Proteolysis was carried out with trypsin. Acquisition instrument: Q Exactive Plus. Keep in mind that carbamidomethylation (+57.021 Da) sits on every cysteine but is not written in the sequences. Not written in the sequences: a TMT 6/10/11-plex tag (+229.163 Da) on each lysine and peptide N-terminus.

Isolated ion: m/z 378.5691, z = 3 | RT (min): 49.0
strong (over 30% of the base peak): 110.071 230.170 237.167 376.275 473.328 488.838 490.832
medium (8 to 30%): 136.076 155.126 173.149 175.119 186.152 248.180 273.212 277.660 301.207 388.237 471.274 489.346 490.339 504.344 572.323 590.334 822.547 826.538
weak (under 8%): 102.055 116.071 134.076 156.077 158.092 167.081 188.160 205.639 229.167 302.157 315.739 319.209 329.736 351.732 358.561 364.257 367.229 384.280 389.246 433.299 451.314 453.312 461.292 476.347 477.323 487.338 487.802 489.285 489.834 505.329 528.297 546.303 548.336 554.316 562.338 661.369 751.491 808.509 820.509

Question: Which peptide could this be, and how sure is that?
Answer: ASTTAPK, 99%

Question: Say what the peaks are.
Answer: 230.17 whole tag, 237.17 y2++, 273.21 a1+, 301.21 b1+, 376.28 y1+, 388.24 b2+, 461.29 a3+, 471.27 b3-H2O+, 473.33 y2+, 489.29 b3+, 562.34 a4+, 572.32 b4-H2O+, 590.33 b4+, 661.37 b5+